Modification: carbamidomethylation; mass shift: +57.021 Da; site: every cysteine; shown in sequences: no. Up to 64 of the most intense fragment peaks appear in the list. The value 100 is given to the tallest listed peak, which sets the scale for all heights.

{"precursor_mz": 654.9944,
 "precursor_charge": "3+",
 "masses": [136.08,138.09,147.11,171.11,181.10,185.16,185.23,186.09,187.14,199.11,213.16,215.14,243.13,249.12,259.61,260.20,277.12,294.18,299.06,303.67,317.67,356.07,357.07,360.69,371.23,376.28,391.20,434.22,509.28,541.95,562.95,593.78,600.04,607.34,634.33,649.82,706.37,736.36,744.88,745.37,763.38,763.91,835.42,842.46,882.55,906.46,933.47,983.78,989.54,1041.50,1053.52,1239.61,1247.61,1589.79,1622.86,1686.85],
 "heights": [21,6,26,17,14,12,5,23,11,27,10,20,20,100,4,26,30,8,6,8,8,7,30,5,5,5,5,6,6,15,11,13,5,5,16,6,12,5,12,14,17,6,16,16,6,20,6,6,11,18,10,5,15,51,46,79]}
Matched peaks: 147.11 y1, 260.20 y2, 706.37 y6, 835.42 y7, 906.46 y8, 1053.52 y9, 1247.61 y11, 744.88 y13^2, 1589.79 y14, 1686.85 y15, 562.95 y15^3, 277.12 b2, 371.23 y3-H2O, 842.46 y8-CH4SO, 736.36 y13-NH3^2, 1622.86 y15-CH4SO, 249.12 a2, 171.11 internal-PT-CO, 181.10 internal-PT-H2O, 187.14 internal-TI-CO, 199.11 internal-PT, 215.14 internal-TI, 243.13 internal-LE, 634.33 internal-PTIQGH
Proposed peptide: FEPTIQGHFAEGM(ox)LELK
How sure: confident
Lower-ranked matches: none
Explained intensity: 66%; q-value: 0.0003; Protein: adenosine deaminase (SAMN05444388_10483, A0A1M5M8I1); Position in protein: 134-150; Organism: Flavobacterium johnsoniae; Neutral mass: 1961.961 Da

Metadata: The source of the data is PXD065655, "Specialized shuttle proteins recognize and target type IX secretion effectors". Biological source: Flavobacterium johnsoniae. Sample details: strain: CJ1827 (streptomycin-resistant derivative of ATCC 17061); material: cell lysate; medium: Casitone Yeast Extract (CYE); extract: anti-GFP co-immunoprecipitation after DSSO cross-linking. The protease used was trypsin. Spectra were acquired on Q Exactive Plus. The software merged each recognised isotope cluster into one peak at charge 1.